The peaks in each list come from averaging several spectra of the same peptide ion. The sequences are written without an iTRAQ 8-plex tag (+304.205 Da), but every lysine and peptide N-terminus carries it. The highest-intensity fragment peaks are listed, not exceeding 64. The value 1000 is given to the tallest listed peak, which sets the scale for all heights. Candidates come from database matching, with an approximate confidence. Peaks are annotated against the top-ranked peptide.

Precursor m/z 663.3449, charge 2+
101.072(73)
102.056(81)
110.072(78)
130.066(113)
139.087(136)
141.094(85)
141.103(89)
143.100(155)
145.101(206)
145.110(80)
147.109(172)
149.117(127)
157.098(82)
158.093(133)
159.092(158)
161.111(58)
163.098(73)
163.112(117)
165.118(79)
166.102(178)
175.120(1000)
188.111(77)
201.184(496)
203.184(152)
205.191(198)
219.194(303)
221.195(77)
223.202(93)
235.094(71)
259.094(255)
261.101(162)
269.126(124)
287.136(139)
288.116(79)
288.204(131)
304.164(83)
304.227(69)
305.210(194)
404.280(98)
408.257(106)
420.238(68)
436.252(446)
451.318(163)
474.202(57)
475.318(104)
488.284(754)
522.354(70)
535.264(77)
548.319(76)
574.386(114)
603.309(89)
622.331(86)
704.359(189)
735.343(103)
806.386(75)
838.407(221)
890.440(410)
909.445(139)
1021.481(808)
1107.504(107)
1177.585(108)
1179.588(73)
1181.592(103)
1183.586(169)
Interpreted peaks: y1 175.120 | y2 304.164 | y4 488.284 | y5 603.309 | y6 704.359 | y7 890.440 | b1 436.252 | b2 622.331 | b4 838.407 | b5 909.445 | y1-NH3 158.093 | y2-NH3 287.136 | a1 408.257 | int(TDA) 288.116 | int(WTDA) 474.202 | Imm-E 102.056 | Imm-W 159.092 | intact tag 305.210
Sequence: MWTDAIER
Match probability: 99%
Also possible: none
Formula: C51[13C]7H92N15[15N]O17S | Monoisotopic mass: 1324.6752 Da | Cleavages seen: 7 of 7 | Species: Escherichia coli | Order taken from the database: none

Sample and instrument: The sample was obtained from Escherichia coli. Fragmented using HCD.